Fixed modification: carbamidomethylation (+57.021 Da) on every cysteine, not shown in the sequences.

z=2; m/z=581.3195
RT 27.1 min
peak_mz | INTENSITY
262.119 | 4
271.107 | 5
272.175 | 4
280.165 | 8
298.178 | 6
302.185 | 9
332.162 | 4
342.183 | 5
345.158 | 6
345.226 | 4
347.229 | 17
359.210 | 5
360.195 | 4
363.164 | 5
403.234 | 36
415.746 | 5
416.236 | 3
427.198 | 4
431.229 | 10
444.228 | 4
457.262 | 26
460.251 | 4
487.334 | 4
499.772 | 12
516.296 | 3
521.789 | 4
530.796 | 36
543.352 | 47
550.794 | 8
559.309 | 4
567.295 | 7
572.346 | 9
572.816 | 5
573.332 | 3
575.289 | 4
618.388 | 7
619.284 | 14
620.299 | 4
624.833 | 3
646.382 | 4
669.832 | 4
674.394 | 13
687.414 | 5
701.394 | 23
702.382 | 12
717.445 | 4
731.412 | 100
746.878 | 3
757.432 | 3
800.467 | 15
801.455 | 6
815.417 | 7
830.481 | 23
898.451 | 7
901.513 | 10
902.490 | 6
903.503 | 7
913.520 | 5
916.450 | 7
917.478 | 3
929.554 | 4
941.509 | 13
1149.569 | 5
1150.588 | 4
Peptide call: TFT(-h2o)VGMPVTVK
Assignment confidence: fairly high, 85%
PTMs: dehydration on T3
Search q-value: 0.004
Source protein: exoribonuclease II (MXAN_0024, Q1DGB6)
Location: 604-614
Matched peaks:
- y5++, 272.18
- int. PVT-H2O, 280.17
- int. PVT, 298.18
- b3, 332.16
- y3, 347.23
- a4, 403.23
- y8++, 415.75
- b4, 431.23
- y9++, 457.26
- y10-H2O++, 521.79
- y10++, 530.80
- y5, 543.35
- p-NH3++, 572.82
- b6, 619.28
- y6, 674.39
- y7, 731.41
- b8, 815.42
- y8, 830.48
- b9-H2O, 898.45
- y9, 913.52
- b9, 916.45

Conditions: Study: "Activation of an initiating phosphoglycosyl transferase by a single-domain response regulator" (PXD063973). The sample was sourced from Myxococcus xanthus DK 1622. The sample: strain: DK1622 background; material: cells. Proteins were digested with trypsin. Note that the data were acquired on Orbitrap Exploris 480 with HCD fragmentation.